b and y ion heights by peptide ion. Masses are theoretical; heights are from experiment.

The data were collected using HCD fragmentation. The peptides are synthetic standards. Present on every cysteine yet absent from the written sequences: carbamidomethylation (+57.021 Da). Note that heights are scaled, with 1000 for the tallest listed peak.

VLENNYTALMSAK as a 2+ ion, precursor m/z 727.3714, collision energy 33
147.113: 268 (y(1)), 213.160: 863 (b(2)), 218.150: 147 (y(2)), 305.182: 573 (y(3)), 342.202: 86 (b(3)), 436.222: 612 (y(4)), 456.245: 43 (b(4)), 549.307: 447 (y(5)), 570.288: 44 (b(5)), 620.344: 554 (y(6)),
677.837: 38 (y(12)^2+), 721.391: 1000 (y(7)), 733.352: 23 (b(6)), 834.399: 19 (b(7)), 884.455: 529 (y(8)), 998.498: 378 (y(9)), 1018.520: 21 (b(9)), 1112.541: 569 (y(10)), 1241.583: 677 (y(11)), 1354.667: 53 (y(12))

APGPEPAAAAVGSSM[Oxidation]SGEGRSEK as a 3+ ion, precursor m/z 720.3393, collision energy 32
147.113: 80 (y(1)), 169.097: 318 (b(2)), 226.119: 135 (b(3)), 353.180: 51 (y(6)^2+), 363.187: 42 (y(3)), 381.691: 106 (y(7)^2+), 425.207: 66 (y(8)^2+), 452.214: 166 (b(5)), 498.724: 96 (y(9)^2+), 542.240: 94 (y(10)^2+),
549.267: 55 (b(6)), 576.310: 167 (y(5)), 585.756: 81 (y(11)^2+), 614.267: 192 (y(12)^2+), 620.304: 128 (b(7)), 663.801: 91 (y(13)^2+), 691.341: 203 (b(8)), 699.320: 251 (y(14)^2+), 705.353: 56 (y(6)), 734.838: 120 (y(15)^2+),
762.374: 499 (y(7)), 762.378: 499 (b(9)), 770.357: 93 (y(16)^2+), 805.876: 54 (y(17)^2+), 833.415: 350 (b(10)), 849.406: 350 (y(8)), 854.402: 1000 (y(18)^2+), 918.923: 97 (y(19)^2+), 967.450: 87 (y(20)^2+), 989.505: 62 (b(12)),
995.960: 386 (y(21)^2+), 996.441: 521 (y(9)), 1083.474: 72 (y(10)), 1170.505: 73 (y(11)), 1227.527: 252 (y(12)), 1326.595: 98 (y(13)), 1397.633: 53 (y(14)), 1397.637: 53 (b(16))

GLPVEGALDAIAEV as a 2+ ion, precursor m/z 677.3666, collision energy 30
118.086: 844 (y(1)), 171.113: 379 (b(2)), 247.129: 648 (y(2)), 268.166: 521 (b(3)), 318.166: 765 (y(3)), 367.234: 264 (b(4)), 431.250: 206 (y(4)), 496.277: 296 (b(5)), 624.335: 518 (b(7)), 852.446: 234 (b(9)),
923.483: 1000 (b(10)), 1036.567: 475 (b(11)), 1107.604: 281 (b(12))

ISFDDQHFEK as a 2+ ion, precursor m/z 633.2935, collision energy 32
147.113: 311 (y(1)), 201.123: 714 (b(2)), 276.155: 199 (y(2)), 344.674: 15 (y(5)^2+), 348.192: 8 (b(3)), 402.188: 95 (y(6)^2+), 423.224: 438 (y(3)), 459.701: 245 (y(7)^2+), 463.219: 39 (b(4)), 533.235: 776 (y(8)^2+),
560.283: 548 (y(4)), 576.751: 982 (y(9)^2+), 578.246: 24 (b(5)), 688.341: 316 (y(5)), 706.304: 10 (b(6)), 803.368: 500 (y(6)), 843.363: 60 (b(7)), 918.395: 912 (y(7)), 990.432: 38 (b(8)), 1065.464: 758 (y(8)),
1119.474: 42 (b(9)), 1152.496: 1000 (y(9))

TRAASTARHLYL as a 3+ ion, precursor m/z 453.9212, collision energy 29
132.102: 108 (y(1)), 258.156: 6 (b(2)), 295.165: 150 (y(2)), 386.727: 20 (y(6)^2+), 400.230: 28 (b(4)), 408.228: 113 (b(8)^2+), 437.251: 3 (y(7)^2+), 476.757: 679 (b(9)^2+), 487.262: 10 (b(5)), 516.285: 4 (y(9)^2+),
533.299: 1000 (b(10)^2+), 545.308: 4 (y(4)), 551.804: 5 (y(10)^2+), 588.310: 6 (b(6)), 614.831: 277 (b(11)^2+), 659.347: 6 (b(7)), 701.409: 7 (y(5)), 772.446: 8 (y(6)), 815.448: 15 (b(8)), 873.494: 3 (y(7))

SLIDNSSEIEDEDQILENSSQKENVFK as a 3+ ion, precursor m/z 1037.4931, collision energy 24
147.113: 29 (y(1)), 201.123: 898 (b(2)), 294.181: 99 (y(2)), 314.207: 264 (b(3)), 393.250: 28 (y(3)), 429.234: 206 (b(4)), 490.264: 9 (y(8)^2+), 507.293: 60 (y(4)), 533.780: 33 (y(9)^2+), 543.277: 113 (b(5)),
590.801: 59 (y(10)^2+), 630.309: 167 (b(6)), 636.335: 48 (y(5)), 655.323: 85 (y(11)^2+), 711.865: 166 (y(12)^2+), 717.341: 25 (b(7)), 764.430: 38 (y(6)), 768.407: 37 (y(13)^2+), 832.436: 64 (y(14)^2+), 846.384: 68 (b(8)),
889.950: 80 (y(15)^2+), 892.489: 17 (y(7)), 954.471: 125 (y(16)^2+), 959.468: 114 (b(9)), 979.521: 28 (y(8)), 1011.984: 329 (y(17)^2+), 1066.553: 45 (y(9)), 1076.506: 776 (y(18)^2+), 1088.511: 23 (b(10)), 1133.048: 685 (y(19)^2+),
1180.596: 80 (y(10)), 1197.569: 403 (y(20)^2+), 1203.538: 11 (b(11)), 1241.085: 837 (y(21)^2+), 1284.601: 592 (y(22)^2+), 1309.638: 73 (y(11)), 1341.622: 420 (y(23)^2+), 1399.136: 1000 (y(24)^2+), 1422.722: 88 (y(12)), 1455.678: 243 (y(25)^2+),
1535.806: 23 (y(13)), 1575.666: 7 (b(14)), 1663.865: 23 (y(14)), 1688.750: 8 (b(15)), 1778.892: 10 (y(15)), 1907.935: 8 (y(16))

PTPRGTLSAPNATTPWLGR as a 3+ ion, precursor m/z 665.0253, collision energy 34
175.119: 201 (y(1)), 199.108: 209 (b(2)), 232.140: 103 (y(2)), 255.145: 46 (b(5)^2+), 266.156: 16 (y(4)^2+), 314.682: 272 (y(5)^2+), 345.224: 89 (y(3)), 362.211: 37 (b(7)^2+), 365.206: 18 (y(6)^2+), 405.727: 42 (b(8)^2+),
441.246: 86 (b(9)^2+), 452.262: 48 (b(4)), 489.772: 73 (b(10)^2+), 509.283: 23 (b(5)), 531.304: 120 (y(4)), 546.793: 121 (b(11)^2+), 556.796: 145 (y(10)^2+), 582.312: 67 (b(12)^2+), 592.315: 33 (y(11)^2+), 610.331: 61 (b(6)),
628.357: 1000 (y(5)), 632.836: 29 (b(13)^2+), 723.415: 61 (b(7)), 729.404: 285 (y(6)), 810.447: 158 (b(8)), 830.452: 319 (y(7)), 881.468: 601 (b(17)^2+), 881.484: 601 (b(9)), 897.984: 95 (y(17)^2+), 901.489: 209 (y(8)),
1015.532: 183 (y(9)), 1092.580: 49 (b(11)), 1112.585: 99 (y(10))